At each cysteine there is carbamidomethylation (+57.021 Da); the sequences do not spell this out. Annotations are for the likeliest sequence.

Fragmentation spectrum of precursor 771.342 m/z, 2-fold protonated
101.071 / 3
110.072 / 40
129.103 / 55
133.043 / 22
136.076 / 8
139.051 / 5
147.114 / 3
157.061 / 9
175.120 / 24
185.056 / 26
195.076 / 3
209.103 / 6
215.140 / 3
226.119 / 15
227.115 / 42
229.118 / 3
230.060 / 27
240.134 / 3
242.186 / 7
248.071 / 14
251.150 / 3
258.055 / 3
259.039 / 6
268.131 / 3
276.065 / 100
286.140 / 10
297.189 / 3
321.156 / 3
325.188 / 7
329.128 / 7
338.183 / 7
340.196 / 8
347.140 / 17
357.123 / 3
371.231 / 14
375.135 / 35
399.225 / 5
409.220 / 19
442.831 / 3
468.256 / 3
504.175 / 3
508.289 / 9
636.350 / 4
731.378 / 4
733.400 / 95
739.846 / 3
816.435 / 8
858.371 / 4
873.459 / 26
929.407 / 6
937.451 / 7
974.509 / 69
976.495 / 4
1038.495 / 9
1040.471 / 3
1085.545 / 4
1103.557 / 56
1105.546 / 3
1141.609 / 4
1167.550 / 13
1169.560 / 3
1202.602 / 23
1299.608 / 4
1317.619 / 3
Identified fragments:
y(1)+ +R 175.120
y(2)+ +Y 338.183
y(3)+ +A 409.220
y(4)+ +V 508.289
y(5)+ +Q 636.350
y(6)+ +P 733.400
y(8)+ +GM[+15.9949] 937.451
y(10)+ +ET 1167.550
b(2)+ +CD 276.065
b(3)+ +V 375.135
b(4)+ +E 504.175
y(2)-NH3+ 321.156
y(7)-CH4SO+ 816.435
y(8)-CH4SO+ 873.459
y(9)-CH4SO+ 974.509
y(10)-CH4SO+ 1103.557
b(2)-H2O+ 258.055
b(3)-H2O+ 357.123
a(1)+ 133.043
a(2)+ 248.071
a(3)+ 347.140
internal PQ 226.119
internal VE 229.118
internal PQV 325.188
Imm-Q 101.071
Imm-Y 136.076
Proposed sequence: CDVETGM[+15.9949]PQVAYR (prob. 99%)
Modifications: oxidation on M7
Elemental formula: C63H100N18O23S2
Bond coverage: 10 of 12
Residues the ladder does not order: C1-D2, G6-M7

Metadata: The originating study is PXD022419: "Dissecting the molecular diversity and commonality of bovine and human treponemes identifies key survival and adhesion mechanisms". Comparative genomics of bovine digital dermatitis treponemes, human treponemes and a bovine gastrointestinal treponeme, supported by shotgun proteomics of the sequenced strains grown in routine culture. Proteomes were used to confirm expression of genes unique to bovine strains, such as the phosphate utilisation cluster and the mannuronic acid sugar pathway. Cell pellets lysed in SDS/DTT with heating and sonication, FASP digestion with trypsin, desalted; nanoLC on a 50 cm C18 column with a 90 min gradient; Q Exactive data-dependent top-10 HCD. Recorded for this sample: organism: Treponema sp. T19; material: cell pellet. Cleaved with trypsin. The peptides were measured on Q Exactive.